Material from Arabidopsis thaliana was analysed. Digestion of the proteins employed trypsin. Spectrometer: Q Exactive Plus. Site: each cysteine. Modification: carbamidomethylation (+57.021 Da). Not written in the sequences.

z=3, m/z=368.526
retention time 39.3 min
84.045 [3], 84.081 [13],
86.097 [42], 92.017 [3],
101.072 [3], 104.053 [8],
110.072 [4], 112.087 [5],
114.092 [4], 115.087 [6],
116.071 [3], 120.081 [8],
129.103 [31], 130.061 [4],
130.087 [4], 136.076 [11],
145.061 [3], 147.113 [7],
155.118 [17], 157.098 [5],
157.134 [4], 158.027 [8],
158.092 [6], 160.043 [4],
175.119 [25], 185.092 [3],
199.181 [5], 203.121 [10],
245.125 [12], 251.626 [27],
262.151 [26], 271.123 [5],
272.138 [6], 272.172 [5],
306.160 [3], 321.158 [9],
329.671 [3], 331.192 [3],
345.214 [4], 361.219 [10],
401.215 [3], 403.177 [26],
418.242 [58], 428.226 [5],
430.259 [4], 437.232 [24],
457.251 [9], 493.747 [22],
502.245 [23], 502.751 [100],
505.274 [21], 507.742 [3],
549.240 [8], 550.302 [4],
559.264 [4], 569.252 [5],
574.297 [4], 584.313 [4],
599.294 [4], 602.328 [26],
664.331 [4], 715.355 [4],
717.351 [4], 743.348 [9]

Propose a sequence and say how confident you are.
VMRDPSGVSR, confident, 99%

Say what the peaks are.
502.751: y9++ | 418.242: y4 | 129.103: int GV-CO | 251.626: b4++ | 262.151: y2 | 602.328: y6 | 403.177: int MRD | 175.119: y1 | 437.232: y8++ | 502.245: b4 | 493.747: y9-H2O++ | 505.274: y5 | 245.125: y2-NH3 | 203.121: a2 | 361.219: y3 | 743.348: b7 | 104.053: imm. M | 158.092: y1-NH3 | 272.138: int RD | 428.226: y8-H2O++ | 112.087: imm. R-NH3 | 157.098: int GV | 599.294: b5 | 717.351: y7 | 584.313: y6-H2O | 715.355: a7 | 185.092: int PS | 145.061: int SG | 401.215: y4-NH3

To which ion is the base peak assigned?
That peak, m/z 502.751, is y9++: the last 9 residues (MRDPSGVSR), charge 2+.

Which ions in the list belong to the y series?
y1, y2, y3, y4, y5, y6, y7, y8 and y9.